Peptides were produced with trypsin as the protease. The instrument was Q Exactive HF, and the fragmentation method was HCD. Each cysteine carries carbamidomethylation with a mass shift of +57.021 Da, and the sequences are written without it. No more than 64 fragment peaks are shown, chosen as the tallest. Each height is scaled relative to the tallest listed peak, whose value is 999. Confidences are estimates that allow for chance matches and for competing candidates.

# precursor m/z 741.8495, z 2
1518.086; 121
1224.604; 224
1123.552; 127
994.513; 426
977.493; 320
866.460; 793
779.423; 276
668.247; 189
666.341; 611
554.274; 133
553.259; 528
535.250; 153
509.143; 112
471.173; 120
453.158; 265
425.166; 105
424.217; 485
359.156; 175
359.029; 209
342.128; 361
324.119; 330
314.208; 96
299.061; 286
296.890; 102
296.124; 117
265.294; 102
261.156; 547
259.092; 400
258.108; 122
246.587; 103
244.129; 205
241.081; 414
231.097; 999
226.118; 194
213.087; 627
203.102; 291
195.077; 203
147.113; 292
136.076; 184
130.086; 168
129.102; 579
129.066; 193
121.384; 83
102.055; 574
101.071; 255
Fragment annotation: 101.07 [immonium Q], 102.06 [a(1)], 129.10 [y(1)-H2O], 130.09 [y(1)-NH3], 136.08 [immonium Y], 147.11 [y(1)], 231.10 [a(2)], 241.08 [b(2)-H2O], 244.13 [y(2)-NH3], 258.11 [EQ internal], 259.09 [b(2)], 261.16 [y(2)], 314.21 [SII internal], 342.13 [b(3)-H2O], 359.16 [TEQ internal], 424.22 [y(3)], 471.17 [b(4)-H2O], 535.25 [y(4)-H2O], 553.26 [y(4)], 666.34 [y(5)], 779.42 [y(6)], 866.46 [y(7)], 977.49 [y(8)-NH3], 994.51 [y(8)], 1123.55 [y(9)], 1224.60 [y(10)]
Assignment: EETEQSIIEYNK
Posterior probability: 99%
Competing matches: -
Mods: none | Theoretical neutral mass: 1481.6886 Da | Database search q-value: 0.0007 | Precursor neutral mass: 1481.684 Da | Stretches of unproven order: none